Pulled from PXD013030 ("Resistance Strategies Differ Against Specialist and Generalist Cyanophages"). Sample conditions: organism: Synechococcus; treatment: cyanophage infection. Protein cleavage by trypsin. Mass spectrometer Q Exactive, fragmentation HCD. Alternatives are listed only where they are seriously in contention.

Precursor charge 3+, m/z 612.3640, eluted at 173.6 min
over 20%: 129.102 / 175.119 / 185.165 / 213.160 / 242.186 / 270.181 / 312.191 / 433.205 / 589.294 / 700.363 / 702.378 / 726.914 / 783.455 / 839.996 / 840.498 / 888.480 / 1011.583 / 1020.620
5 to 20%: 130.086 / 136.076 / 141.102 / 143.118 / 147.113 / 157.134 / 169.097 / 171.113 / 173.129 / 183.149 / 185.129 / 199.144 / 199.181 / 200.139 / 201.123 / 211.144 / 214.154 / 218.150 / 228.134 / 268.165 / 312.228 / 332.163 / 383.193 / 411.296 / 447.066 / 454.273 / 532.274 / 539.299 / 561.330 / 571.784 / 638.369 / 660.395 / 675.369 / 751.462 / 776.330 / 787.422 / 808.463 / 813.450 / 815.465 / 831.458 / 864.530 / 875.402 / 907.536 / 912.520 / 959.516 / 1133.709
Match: (cam)-VLLGRPDVLIIGVGGGDK
Probability correct: 0.80
Other possibilities: nothing close
Fragment assignments: y1 = 147.113, y5 = 433.205, y6 = 532.274, y7 = 589.294, y8 = 702.378, y9 = 815.465, y15^2+ = 726.914, y16^2+ = 783.455, y17^2+ = 839.996, b2 = 270.181, b7 = 808.463, b8 = 907.536, b8^2+ = 454.273, b9 = 1020.620, b10 = 1133.709, y1-17 = 130.086, a1 = 129.102, a2 = 242.186, internal LG-28 = 143.118, internal LG = 171.113, internal VL-28 = 185.165, internal VL = 213.160, y17^2+ isotope = 840.498